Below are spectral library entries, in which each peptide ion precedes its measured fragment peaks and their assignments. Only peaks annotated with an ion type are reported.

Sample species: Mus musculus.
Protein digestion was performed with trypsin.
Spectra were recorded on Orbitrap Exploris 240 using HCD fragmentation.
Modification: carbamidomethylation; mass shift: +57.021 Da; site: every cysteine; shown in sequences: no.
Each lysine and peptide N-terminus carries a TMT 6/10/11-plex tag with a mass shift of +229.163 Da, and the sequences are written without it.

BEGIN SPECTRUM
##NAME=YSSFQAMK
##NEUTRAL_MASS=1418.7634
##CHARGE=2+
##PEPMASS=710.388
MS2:
120.0806   6 (immonium F), 136.0755   11 (immonium Y), 230.1696   100 (intact tag), 365.2382   9 (a1), 376.2753   37 (y1),
393.2331   14 (b1), 480.2646   10 (b2), 507.3159   12 (y2), 567.2974   10 (b3), 578.3527   18 (y3),
686.3698   6 (a4), 706.4110   18 (y4), 714.3672   8 (b4), 814.4285   6 (a5), 842.4236   19 (b5),
853.4789   7 (y5), 913.4606   17 (b6), 1027.5432   14 (y7), 1044.5001   8 (b7)
END SPECTRUM
Confidence: 99%

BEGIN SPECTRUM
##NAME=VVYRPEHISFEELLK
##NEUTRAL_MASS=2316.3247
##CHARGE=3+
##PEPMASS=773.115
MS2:
110.0710   78 (immonium H), 120.0805   21 (immonium F), 136.0755   14 (immonium Y), 230.1696   100 (intact tag), 301.2431   14 (a1),
329.2380   21 (b1), 376.2751   62 (y1), 428.3064   14 (b2), 487.2862   25 (b6(2+)), 489.3591   41 (y2),
547.3028   27 (b7-NH3(2+)), 555.8156   30 (b7(2+)), 591.3712   32 (b3), 602.4429   30 (y3), 612.3580   18 (b8(2+)),
655.8733   16 (b9(2+)), 731.4865   24 (y4), 767.1100   17 (precursor-H2O(3+)), 793.9284   34 (b11(2+)), 858.4499   71 (b12(2+)),
860.5277   22 (y5), 914.9922   29 (b13(2+)), 956.5392   28 (b6-NH3), 971.5334   14 (b14(2+)), 995.0513   19 (y14(2+)),
1007.5959   20 (y6), 1094.6274   50 (y7)
END SPECTRUM
Confidence: 99%

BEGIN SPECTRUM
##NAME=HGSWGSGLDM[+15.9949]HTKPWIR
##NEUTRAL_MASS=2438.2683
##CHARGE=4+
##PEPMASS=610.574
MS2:
110.0711   28 (immonium H), 159.0914   100 (immonium W), 175.1187   32 (y1), 184.1178   17 (b1(2+)), 230.1696   65 (intact tag),
256.1443   17 (b3(2+)), 367.2284   21 (b1), 368.6894   35 (b5-H2O(2+)), 377.6948   12 (b5(2+)), 412.2051   15 (b6-H2O(2+)),
424.2500   27 (b2), 440.7165   15 (b7-H2O(2+)), 464.7993   20 (y5(2+)), 483.2867   22 (a3), 493.2709   21 (b3-H2O),
511.2815   84 (b3), 515.3227   32 (y6(2+)), 571.3343   49 (y4), 583.8511   35 (y7(2+)), 669.3660   13 (a4),
697.3600   13 (b4), 754.3821   15 (b5), 767.9368   24 (y11-CH4SO(2+)), 799.9384   13 (y11(2+)), 800.4362   15 (y11(2+) 13C),
898.4372   19 (b7)
END SPECTRUM
Confidence: 99%